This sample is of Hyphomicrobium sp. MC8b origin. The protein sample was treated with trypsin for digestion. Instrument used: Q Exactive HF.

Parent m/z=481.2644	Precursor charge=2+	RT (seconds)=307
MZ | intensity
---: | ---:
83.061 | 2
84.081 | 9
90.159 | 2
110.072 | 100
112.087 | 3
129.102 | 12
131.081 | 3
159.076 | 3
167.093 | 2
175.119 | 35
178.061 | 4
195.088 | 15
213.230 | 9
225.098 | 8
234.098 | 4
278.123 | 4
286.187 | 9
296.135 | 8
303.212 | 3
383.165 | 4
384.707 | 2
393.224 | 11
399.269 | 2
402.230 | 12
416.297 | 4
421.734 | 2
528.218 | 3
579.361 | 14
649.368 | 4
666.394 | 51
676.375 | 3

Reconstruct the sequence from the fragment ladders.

The 2+ precursor at m/z 481.2644 corresponds to a neutral mass of 960.514 Da.

The y-ion series, read from the C-terminus, with a start of 19.018 (water plus a proton):
y1 175.119: +156.101 = R
y2 303.212: +128.093 = K
y3 416.297: +113.085 = L/I
y4 579.361: +163.064 = Y
y5 666.394: +87.033 = S
Going from the last y ion to the whole peptide (MH+): 295.13 = a gap, not read here

The b series is read from the N-terminus and starts from a proton (1.007):
b2 159.076: +158.069 = possibly A + S, or G + T (order not shown)
b3 296.135: +137.059 = H
b4 383.165: +87.030 = S

These singly charged ions give only part of the sequence: <158.069>HSYLKR. L stands for leucine or isoleucine, which have the same mass.

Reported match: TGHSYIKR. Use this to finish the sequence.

- TG: calculated 158.069, observed 158.069
Calculated mass 960.514 Da; observed 960.514 Da.

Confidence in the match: confident, 99%
Fragment matches: 84.08 -> K-17 immonium, 110.07 -> H immonium, 112.09 -> R-17 immonium, 131.08 -> a2, 159.08 -> b2, 167.09 -> internal GH-28, 175.12 -> y1, 195.09 -> internal GH, 225.10 -> internal HS, 278.12 -> b3-18, 286.19 -> y2-17, 296.14 -> b3, 303.21 -> y2, 383.17 -> b4, 393.22 -> y6-18^2+, 399.27 -> y3-17, 402.23 -> y6^2+, 416.30 -> y3, 421.73 -> y7-18^2+, 528.22 -> b5-18, 579.36 -> y4, 649.37 -> y5-17, 666.39 -> y5